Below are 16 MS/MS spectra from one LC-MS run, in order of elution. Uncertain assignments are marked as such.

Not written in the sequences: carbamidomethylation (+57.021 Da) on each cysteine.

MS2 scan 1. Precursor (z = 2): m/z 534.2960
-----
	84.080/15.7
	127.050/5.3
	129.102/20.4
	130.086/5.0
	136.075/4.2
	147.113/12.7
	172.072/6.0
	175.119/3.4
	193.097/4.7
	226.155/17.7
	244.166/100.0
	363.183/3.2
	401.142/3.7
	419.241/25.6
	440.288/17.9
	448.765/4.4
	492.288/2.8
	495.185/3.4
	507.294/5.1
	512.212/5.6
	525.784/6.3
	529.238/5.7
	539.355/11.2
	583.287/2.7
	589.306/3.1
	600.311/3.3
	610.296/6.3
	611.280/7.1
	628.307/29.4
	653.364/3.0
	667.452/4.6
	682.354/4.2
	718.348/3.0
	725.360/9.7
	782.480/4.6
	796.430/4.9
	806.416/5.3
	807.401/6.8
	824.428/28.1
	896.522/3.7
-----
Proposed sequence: GNNN[Deamidated]KVPVPK
How sure: highly likely, 95%
Lower-ranked matches: GNN[Deamidated]NKVPVPK (less likely, 5%)
The fragments leave the site open.
Peak annotations, taking the likeliest candidate:
- Imm-K-17, 84.080
- y1-18, 129.102
- y1-17, 130.086
- y1, 147.113
- b2, 172.072
- y2-18, 226.155
- y2, 244.166
- b7^2+, 363.183
- b4, 401.142
- y4, 440.288
- y8^2+, 448.765
- b5-17, 512.212
- precursor-17^2+, 525.784
- b5, 529.238
- y5, 539.355
- a6, 600.311
- b6-18, 610.296
- b6-17, 611.280
- b6, 628.307
- y6, 667.452
- b7, 725.360
- y7, 782.480
- a8, 796.430
- b8-18, 806.416
- b8-17, 807.401
- b8, 824.428
- y8, 896.522

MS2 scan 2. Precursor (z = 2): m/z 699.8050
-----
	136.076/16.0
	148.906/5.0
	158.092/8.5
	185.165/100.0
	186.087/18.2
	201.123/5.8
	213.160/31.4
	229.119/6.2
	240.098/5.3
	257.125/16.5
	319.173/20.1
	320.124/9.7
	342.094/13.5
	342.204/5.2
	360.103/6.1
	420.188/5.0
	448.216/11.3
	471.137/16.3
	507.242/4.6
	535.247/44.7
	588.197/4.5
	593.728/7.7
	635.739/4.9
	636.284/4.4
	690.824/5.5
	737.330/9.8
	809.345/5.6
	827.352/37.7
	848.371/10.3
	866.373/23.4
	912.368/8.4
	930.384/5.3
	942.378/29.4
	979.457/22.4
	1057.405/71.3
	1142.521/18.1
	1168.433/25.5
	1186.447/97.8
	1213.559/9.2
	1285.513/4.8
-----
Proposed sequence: LVEN[Deamidated]DEYSESGR
How sure: almost certain, 99%
Lower-ranked matches: none in contention
Peak annotations:
- Imm-Y, 136.076
- y1-17, 158.092
- a2, 185.165
- VE-28 internal, 201.123
- b2, 213.160
- VE internal, 229.119
- y3, 319.173
- EN[Deamidated]D-18 internal, 342.094
- b3, 342.204
- EN[Deamidated]D internal, 360.103
- y4, 448.216
- y5, 535.247
- y10^2+, 593.728
- y7-18, 809.345
- y7, 827.352
- y8, 942.378
- y9, 1057.405
- y10-18, 1168.433
- y10, 1186.447
- y11, 1285.513

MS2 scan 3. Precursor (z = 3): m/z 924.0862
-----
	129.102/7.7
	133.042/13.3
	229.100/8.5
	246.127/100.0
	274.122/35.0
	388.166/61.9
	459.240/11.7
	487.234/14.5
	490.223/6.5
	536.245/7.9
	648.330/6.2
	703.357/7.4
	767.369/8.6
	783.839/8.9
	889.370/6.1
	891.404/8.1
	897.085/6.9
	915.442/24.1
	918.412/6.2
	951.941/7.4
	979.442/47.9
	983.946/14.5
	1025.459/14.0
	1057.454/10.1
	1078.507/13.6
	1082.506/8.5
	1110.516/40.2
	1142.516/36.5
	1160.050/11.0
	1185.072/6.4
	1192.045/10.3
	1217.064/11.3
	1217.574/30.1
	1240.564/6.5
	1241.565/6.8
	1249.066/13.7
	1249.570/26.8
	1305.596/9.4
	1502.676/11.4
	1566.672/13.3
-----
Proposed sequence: CINVGLM[Oxidation]GQSKPVEM[Dioxidation]DPDMSEKEK
How sure: less likely, 20%
Lower-ranked matches: CINVGLM[Oxidation]GQSKPVEMDPDM[Dioxidation]SEKEK (less likely, 15%); CINVGLMGQSKPVEM[Dioxidation]DPDM[Oxidation]SEKEK (less likely, 5%); something else (about even, 60%)
The fragments leave the site open.
Peak annotations, taking the likeliest candidate:
- y1-18, 129.102
- a1, 133.042
- a2, 246.127
- b2, 274.122
- b3, 388.166
- a4, 459.240
- b4, 487.234
- y13^2+, 783.839
- y15^2+, 891.404
- precursor-17^3+, 918.412
- y17^2+, 983.946
- y18-64^2+, 1025.459
- y18^2+, 1057.454
- y20-64^2+, 1110.516
- y20^2+, 1142.516
- y21-64^2+, 1160.050
- y21^2+, 1192.045
- y22-64^2+, 1217.064
- y22-64^2+ isotope, 1217.574
- y22-17^2+, 1240.564
- y22^2+, 1249.066
- y22^2+ isotope, 1249.570
- y23^2+, 1305.596
- y13, 1566.672

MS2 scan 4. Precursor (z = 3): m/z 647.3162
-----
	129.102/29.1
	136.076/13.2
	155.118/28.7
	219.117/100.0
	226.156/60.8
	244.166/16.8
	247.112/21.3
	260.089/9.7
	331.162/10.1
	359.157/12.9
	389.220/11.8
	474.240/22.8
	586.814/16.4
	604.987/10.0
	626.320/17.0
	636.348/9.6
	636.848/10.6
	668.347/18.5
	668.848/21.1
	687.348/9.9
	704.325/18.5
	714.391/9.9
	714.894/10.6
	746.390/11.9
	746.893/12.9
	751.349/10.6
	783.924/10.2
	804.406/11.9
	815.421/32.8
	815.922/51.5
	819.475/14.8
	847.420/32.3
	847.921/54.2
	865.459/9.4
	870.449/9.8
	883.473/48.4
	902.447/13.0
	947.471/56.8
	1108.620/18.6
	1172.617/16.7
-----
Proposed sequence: M[Oxidation]VSDGVYPKPVVM[Dioxidation]MNPK
How sure: less likely, 25%
Lower-ranked matches: M[Oxidation]VSDGVYPKPVVMM[Dioxidation]NPK (less likely, 15%); something else (about even, 60%)
The fragments leave the site open.
Peak annotations, taking the likeliest candidate:
- y1-18, 129.102
- Imm-Y, 136.076
- a2, 219.117
- y2-18, 226.156
- y2, 244.166
- b2, 247.112
- SDG internal, 260.089
- VSDG internal, 359.157
- YPK internal, 389.220
- y8^2+, 474.240
- y10^2+, 586.814
- y11^2+, 668.347
- y11^2+ isotope, 668.848
- b7-64, 704.325
- y13^2+, 746.390
- y13^2+ isotope, 746.893
- y6, 751.349
- y15^2+, 847.420
- y15^2+ isotope, 847.921
- y8, 947.471
- y10, 1172.617

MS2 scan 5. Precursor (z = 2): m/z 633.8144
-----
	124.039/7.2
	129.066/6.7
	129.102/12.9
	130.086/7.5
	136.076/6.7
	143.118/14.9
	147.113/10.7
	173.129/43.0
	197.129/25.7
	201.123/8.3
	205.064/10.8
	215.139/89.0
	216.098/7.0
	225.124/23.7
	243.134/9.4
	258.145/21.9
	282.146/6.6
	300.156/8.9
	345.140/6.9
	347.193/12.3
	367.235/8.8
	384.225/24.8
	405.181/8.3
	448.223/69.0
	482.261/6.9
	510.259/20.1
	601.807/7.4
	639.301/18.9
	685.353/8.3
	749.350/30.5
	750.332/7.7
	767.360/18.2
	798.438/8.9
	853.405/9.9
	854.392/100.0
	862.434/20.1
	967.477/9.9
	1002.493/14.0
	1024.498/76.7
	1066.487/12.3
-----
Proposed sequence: EIGLSQEYAQ[Deamidated]K
How sure: almost certain, 98%
Lower-ranked matches: none in contention
Peak annotations:
- y1-18, 129.102
- y1-17, 130.086
- Imm-Y, 136.076
- y1, 147.113
- LS-28 internal, 173.129
- LS internal, 201.123
- a2, 215.139
- SQ internal, 216.098
- b2-18, 225.124
- b2, 243.134
- y2-18, 258.145
- b3-18, 282.146
- b3, 300.156
- SQE internal, 345.140
- y3, 347.193
- b5-18, 482.261
- y4, 510.259
- y5, 639.301
- y6-18, 749.350
- y6-17, 750.332
- y6, 767.360
- y7, 854.392
- y8, 967.477
- y9, 1024.498

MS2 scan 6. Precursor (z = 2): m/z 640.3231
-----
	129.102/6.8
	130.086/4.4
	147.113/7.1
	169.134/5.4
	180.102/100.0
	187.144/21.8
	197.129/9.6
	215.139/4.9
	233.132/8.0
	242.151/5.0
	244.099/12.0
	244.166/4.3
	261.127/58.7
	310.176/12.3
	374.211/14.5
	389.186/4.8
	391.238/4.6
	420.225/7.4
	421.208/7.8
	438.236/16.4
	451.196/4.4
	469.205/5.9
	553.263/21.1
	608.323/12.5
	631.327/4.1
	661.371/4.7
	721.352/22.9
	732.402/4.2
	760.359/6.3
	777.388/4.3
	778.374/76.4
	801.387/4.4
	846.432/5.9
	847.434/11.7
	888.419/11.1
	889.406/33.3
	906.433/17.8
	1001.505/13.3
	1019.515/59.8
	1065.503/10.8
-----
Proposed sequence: LM[Oxidation]IQGPAN[Deamidated]QYK
How sure: almost certain, 99%
Lower-ranked matches: none in contention
Peak annotations:
- y1-18, 129.102
- y1-17, 130.086
- y1, 147.113
- b2-64, 197.129
- a2, 233.132
- IQ internal, 242.151
- b2, 261.127
- y2, 310.176
- b3, 374.211
- M[Oxidation]IQ internal, 389.186
- y3-18, 420.225
- y3-17, 421.208
- y3, 438.236
- y4, 553.263
- precursor-64^2+, 608.323
- y6, 721.352
- y7, 778.374
- y8-17, 889.406
- y8, 906.433
- y9, 1019.515

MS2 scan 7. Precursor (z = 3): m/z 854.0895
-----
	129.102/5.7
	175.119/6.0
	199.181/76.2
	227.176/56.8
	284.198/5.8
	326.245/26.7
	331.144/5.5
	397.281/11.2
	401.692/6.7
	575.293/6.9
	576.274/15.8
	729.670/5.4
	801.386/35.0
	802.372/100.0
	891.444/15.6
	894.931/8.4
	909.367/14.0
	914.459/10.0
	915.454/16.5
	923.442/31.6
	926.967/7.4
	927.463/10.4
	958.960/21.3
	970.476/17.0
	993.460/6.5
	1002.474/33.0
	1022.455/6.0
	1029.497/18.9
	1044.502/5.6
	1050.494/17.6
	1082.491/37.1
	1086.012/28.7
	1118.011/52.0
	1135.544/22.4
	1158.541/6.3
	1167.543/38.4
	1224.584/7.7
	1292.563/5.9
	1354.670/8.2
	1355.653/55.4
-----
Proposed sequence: IIVACSAGGTM[Oxidation]KPTQNLPEGQ[Deamidated]QSR
How sure: about even, 50%
Lower-ranked matches: IIVACSAGGTM[Oxidation]KPTQNLPEGQQ[Deamidated]SR (about even, 45%)
The fragments leave the site open.
Peak annotations, taking the likeliest candidate:
- y1, 175.119
- a2, 199.181
- b2, 227.176
- IVA internal, 284.198
- b3, 326.245
- VAC internal, 331.144
- b4, 397.281
- y7^2+, 401.692
- y5, 576.274
- y7, 802.372
- y17-64^2+, 891.444
- y16^2+, 894.931
- y8, 915.454
- y17^2+, 923.442
- y18-64^2+, 926.967
- y18-64^2+ isotope, 927.463
- y18^2+, 958.960
- y19-64^2+, 970.476
- y19^2+, 1002.474
- y9, 1029.497
- y20-64^2+, 1050.494
- y20^2+, 1082.491
- y21-64^2+, 1086.012
- y21^2+, 1118.011
- y22-64^2+, 1135.544
- y22-18^2+, 1158.541
- y22^2+, 1167.543
- y12, 1355.653

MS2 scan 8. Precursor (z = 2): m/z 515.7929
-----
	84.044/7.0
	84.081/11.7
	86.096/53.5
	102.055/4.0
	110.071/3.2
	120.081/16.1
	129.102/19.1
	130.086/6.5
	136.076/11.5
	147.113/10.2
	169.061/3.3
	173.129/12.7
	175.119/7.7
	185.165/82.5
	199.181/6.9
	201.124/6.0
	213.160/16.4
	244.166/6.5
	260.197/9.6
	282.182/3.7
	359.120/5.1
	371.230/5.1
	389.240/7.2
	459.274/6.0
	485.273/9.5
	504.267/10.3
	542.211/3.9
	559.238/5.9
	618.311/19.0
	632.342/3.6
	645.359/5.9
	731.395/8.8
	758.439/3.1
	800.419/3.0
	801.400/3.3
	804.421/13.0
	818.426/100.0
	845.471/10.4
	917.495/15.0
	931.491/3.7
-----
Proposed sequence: LVSLNN[Deamidated]EIK
How sure: highly likely, 95%
Lower-ranked matches: none in contention
Peak annotations:
- Imm-E-18, 84.044
- Imm-K-17, 84.081
- Imm-L/I, 86.096
- Imm-E, 102.055
- y1-18, 129.102
- y1-17, 130.086
- y1, 147.113
- SL-28 internal, 173.129
- a2, 185.165
- SL internal, 201.124
- b2, 213.160
- y2, 260.197
- b3-18, 282.182
- NN[Deamidated]E internal, 359.120
- y3-18, 371.230
- y3, 389.240
- y4, 504.267
- y5, 618.311
- y6, 731.395
- y7-18, 800.419
- y7-17, 801.400
- y7, 818.426
- y8, 917.495

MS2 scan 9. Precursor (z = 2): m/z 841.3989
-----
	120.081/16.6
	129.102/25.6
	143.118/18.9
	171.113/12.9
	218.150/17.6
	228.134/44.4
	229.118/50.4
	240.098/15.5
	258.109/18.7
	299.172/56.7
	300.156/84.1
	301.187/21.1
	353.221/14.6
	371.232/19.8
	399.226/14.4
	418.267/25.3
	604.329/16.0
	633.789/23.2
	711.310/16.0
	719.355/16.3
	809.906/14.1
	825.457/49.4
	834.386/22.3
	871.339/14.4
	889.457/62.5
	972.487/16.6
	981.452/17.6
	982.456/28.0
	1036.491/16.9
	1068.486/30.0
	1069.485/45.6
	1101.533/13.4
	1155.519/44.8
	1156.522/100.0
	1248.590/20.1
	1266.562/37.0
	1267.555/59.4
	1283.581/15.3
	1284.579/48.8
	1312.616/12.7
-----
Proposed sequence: LN[Deamidated]AVQSSFDDADSIAK
How sure: highly likely, 95%
Lower-ranked matches: none in contention
Peak annotations:
- Imm-F, 120.081
- y1-18, 129.102
- y2, 218.150
- b2, 229.118
- AVQ internal, 299.172
- b3, 300.156
- a4, 371.232
- b4, 399.226
- y4, 418.267
- y6, 604.329
- y7, 719.355
- y8, 834.386
- y9, 981.452
- y10, 1068.486
- y11, 1155.519
- y12, 1283.581

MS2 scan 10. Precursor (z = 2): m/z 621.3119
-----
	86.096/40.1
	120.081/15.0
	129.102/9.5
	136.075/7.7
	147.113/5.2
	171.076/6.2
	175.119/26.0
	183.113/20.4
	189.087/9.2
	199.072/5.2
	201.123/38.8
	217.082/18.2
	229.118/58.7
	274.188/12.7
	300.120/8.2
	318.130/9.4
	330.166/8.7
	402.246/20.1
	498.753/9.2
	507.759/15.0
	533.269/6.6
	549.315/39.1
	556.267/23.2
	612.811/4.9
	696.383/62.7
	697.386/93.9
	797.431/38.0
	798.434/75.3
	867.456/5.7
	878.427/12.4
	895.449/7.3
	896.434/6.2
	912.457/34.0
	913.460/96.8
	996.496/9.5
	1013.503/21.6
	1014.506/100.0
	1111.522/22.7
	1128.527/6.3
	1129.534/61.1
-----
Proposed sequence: IDTN[Deamidated]TFFQVR
How sure: almost certain, 99%
Lower-ranked matches: none in contention
Peak annotations:
- Imm-L/I, 86.096
- Imm-F, 120.081
- y1, 175.119
- DT-28 internal, 189.087
- DT-18 internal, 199.072
- a2, 201.123
- DT internal, 217.082
- b2, 229.118
- y2, 274.188
- TN[Deamidated]T-18 internal, 300.120
- TN[Deamidated]T internal, 318.130
- b3, 330.166
- y3, 402.246
- y4, 549.315
- y5, 696.383
- y6, 797.431
- y7, 912.457
- y8, 1013.503
- y9, 1128.527

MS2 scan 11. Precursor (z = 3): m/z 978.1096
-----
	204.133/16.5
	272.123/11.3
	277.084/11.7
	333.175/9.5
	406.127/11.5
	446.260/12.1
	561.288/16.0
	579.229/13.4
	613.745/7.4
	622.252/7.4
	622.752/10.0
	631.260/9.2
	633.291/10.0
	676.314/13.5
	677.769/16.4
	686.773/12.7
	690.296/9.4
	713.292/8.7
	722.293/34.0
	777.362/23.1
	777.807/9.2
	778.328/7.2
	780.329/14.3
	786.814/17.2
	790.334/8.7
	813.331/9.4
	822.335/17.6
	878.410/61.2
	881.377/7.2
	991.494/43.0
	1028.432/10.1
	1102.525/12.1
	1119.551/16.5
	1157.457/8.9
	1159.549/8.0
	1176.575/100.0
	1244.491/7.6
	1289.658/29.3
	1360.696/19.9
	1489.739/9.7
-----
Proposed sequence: M[Oxidation]EEKVM[Dioxidation]TMESQAEALGQLTTDDLEGK
How sure: about even, 50%
Lower-ranked matches: M[Oxidation]EEKVMTM[Dioxidation]ESQAEALGQLTTDDLEGK (about even, 40%); something else (less likely, 10%)
The fragments leave the site open.
Peak annotations, taking the likeliest candidate:
- y2, 204.133
- AEA internal, 272.123
- b2, 277.084
- y3, 333.175
- b3, 406.127
- y4, 446.260
- y5, 561.288
- b9^2+, 579.229
- b10-18^2+, 613.745
- b5, 633.291
- y6, 676.314
- b11-18^2+, 677.769
- b11^2+, 686.773
- b12-18^2+, 713.292
- b12^2+, 722.293
- y7, 777.362
- b13-18^2+, 777.807
- b13^2+, 786.814
- b14-18^2+, 813.331
- b14^2+, 822.335
- y8, 878.410
- y9, 991.494
- y10-17, 1102.525
- y10, 1119.551
- b9, 1157.457
- y11-17, 1159.549
- y11, 1176.575
- b10, 1244.491
- y12, 1289.658
- y13, 1360.696
- y14, 1489.739

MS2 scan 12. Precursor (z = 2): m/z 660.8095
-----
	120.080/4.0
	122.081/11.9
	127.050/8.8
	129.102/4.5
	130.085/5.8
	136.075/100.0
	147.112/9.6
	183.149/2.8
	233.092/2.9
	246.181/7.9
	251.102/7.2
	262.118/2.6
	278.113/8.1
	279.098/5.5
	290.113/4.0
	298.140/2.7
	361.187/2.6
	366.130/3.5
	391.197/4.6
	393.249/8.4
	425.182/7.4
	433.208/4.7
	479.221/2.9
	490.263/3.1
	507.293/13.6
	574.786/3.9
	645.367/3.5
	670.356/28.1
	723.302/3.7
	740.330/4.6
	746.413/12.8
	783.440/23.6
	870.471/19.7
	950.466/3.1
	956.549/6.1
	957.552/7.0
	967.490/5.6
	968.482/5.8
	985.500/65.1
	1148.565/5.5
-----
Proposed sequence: GDYN[Deamidated]SLYNFVK
How sure: almost certain, 99%
Lower-ranked matches: none in contention
Peak annotations:
- Imm-F, 120.080
- y1-18, 129.102
- y1-17, 130.085
- Imm-Y, 136.075
- y1, 147.112
- y2, 246.181
- DY-28 internal, 251.102
- NF internal, 262.118
- YN internal, 278.113
- DY internal, 279.098
- NFV internal, 361.187
- YN[Deamidated]S internal, 366.130
- LYN internal, 391.197
- y3, 393.249
- YNF internal, 425.182
- y4-17, 490.263
- y4, 507.293
- y9^2+, 574.786
- y5, 670.356
- y6, 783.440
- y7, 870.471
- y8-18, 967.490
- y8-17, 968.482
- y8, 985.500
- y9, 1148.565

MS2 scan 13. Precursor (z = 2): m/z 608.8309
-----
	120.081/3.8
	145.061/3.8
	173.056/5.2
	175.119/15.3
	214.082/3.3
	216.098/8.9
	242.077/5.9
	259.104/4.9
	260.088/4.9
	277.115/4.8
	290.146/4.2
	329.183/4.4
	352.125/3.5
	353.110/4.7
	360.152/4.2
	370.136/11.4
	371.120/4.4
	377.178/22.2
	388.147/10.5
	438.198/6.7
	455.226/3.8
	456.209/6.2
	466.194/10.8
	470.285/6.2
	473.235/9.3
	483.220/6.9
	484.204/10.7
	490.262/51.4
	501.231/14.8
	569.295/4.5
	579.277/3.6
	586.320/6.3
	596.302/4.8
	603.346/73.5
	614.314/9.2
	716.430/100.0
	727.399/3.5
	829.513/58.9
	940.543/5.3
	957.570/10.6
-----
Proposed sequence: N[Deamidated]GSQLLILSDR
How sure: almost certain, 99%
Lower-ranked matches: none in contention
Peak annotations:
- a2, 145.061
- b2, 173.056
- y1, 175.119
- SQ internal, 216.098
- b3-18, 242.077
- b3, 260.088
- y2, 290.146
- SQL internal, 329.183
- y3-17, 360.152
- b4-18, 370.136
- b4-17, 371.120
- y3, 377.178
- b4, 388.147
- y8-18^2+, 470.285
- y4-17, 473.235
- b5-18, 483.220
- b5-17, 484.204
- y4, 490.262
- b5, 501.231
- y5-17, 586.320
- b6-18, 596.302
- y5, 603.346
- b6, 614.314
- y6, 716.430
- b7, 727.399
- y7, 829.513
- y8-17, 940.543
- y8, 957.570

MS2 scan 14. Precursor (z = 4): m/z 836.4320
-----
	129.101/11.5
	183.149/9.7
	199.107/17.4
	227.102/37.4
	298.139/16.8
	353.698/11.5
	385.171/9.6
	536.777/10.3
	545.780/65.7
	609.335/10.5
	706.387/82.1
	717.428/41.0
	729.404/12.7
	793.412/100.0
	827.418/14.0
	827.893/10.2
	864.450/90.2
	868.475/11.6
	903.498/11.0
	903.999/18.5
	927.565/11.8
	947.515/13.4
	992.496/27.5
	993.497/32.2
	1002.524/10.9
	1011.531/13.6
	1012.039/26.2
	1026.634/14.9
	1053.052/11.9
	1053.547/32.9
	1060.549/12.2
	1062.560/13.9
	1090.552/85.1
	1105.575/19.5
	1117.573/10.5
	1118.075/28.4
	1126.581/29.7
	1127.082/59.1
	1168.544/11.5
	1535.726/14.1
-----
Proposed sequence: KVGAFTIPLVLSNQHEASETEPEASPYIGTR via the M+1 peak
How sure: highly likely, 85%
Lower-ranked matches: something else (less likely, 15%)
Peak annotations:
- EP-28 internal, 199.107
- EP internal, 227.102
- PEA internal, 298.139
- y6^2+, 353.698
- PEAS internal, 385.171
- y10-18^2+, 536.777
- y10^2+, 545.780
- y5, 609.335
- y6, 706.387
- b7, 717.428
- y8, 864.450
- b17^2+, 903.498
- b17^2+ isotope, 903.999
- b9, 927.565
- y9, 993.497
- b19-18^2+, 1002.524
- b19^2+, 1011.531
- b19^2+ isotope, 1012.039
- b10, 1026.634
- b20-18^2+, 1053.052
- b20-17^2+, 1053.547
- y10, 1090.552
- b21-18^2+, 1117.573
- b21-17^2+, 1118.075
- b21^2+, 1126.581
- b21^2+ isotope, 1127.082

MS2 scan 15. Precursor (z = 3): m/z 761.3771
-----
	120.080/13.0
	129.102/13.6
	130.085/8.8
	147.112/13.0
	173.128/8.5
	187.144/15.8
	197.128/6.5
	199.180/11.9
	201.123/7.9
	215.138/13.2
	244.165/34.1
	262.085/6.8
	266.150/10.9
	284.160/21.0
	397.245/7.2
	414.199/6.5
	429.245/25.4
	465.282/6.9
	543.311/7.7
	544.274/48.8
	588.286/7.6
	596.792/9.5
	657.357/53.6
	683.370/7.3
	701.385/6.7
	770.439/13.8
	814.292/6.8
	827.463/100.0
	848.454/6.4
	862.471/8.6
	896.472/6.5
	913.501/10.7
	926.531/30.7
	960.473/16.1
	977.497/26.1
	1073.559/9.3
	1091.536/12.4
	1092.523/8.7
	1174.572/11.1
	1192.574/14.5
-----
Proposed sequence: LTSLQSAFSCNM[Oxidation]VGILN[Deamidated]GQPK
How sure: almost certain, 99%
Lower-ranked matches: none in contention
Peak annotations:
- Imm-F, 120.080
- y1-18, 129.102
- y1-17, 130.085
- y1, 147.112
- SL-28 internal, 173.128
- a2, 187.144
- b2-18, 197.128
- SL internal, 201.123
- b2, 215.138
- y2, 244.165
- NM[Oxidation] internal, 262.085
- b3-18, 284.160
- b4-18, 397.245
- LN[Deamidated]GQ internal, 414.199
- y4, 429.245
- b5, 543.311
- y5, 544.274
- y6, 657.357
- b7-18, 683.370
- b7, 701.385
- y7, 770.439
- y8, 827.463
- b8, 848.454
- y9, 926.531
- y10, 1073.559

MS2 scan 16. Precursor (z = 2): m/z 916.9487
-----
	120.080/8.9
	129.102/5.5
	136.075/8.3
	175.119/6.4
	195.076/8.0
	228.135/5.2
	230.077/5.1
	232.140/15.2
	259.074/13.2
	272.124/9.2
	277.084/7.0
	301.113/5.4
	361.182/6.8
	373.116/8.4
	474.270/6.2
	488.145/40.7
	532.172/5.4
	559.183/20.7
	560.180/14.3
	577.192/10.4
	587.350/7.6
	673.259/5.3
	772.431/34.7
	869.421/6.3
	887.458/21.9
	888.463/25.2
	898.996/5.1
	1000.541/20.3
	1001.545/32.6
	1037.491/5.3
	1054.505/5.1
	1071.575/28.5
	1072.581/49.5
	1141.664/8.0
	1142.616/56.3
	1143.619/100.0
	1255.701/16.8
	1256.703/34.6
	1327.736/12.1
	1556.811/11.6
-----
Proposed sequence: EM[Oxidation]NDAIAALDGQILEGR via the M+1 peak
How sure: almost certain, 99%
Lower-ranked matches: none in contention
Peak annotations:
- y1, 175.119
- ND internal, 230.077
- y2, 232.140
- b2-18, 259.074
- b2, 277.084
- NDA internal, 301.113
- y3, 361.182
- b3-18, 373.116
- y4, 474.270
- b4-18, 488.145
- b5-18, 559.183
- b5, 577.192
- y5, 587.350
- y7, 772.431
- y8, 887.458
- y8 isotope, 888.463
- y9, 1000.541
- y9 isotope, 1001.545
- y10, 1071.575
- y10 isotope, 1072.581
- y11, 1142.616
- y11 isotope, 1143.619
- y12, 1255.701
- y12 isotope, 1256.703

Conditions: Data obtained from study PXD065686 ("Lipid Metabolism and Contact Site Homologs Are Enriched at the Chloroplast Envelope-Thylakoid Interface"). Organism(s): Lathyrus oleraceus. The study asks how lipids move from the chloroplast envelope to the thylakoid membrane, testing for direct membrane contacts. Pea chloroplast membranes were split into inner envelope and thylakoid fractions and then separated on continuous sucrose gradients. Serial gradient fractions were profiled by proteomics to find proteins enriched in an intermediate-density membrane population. Experimental condition: material: chloroplast membrane fraction; extract: sucrose gradient membrane fraction, in-gel tryptic digest. The digest was prepared with trypsin. The data come from Orbitrap Eclipse.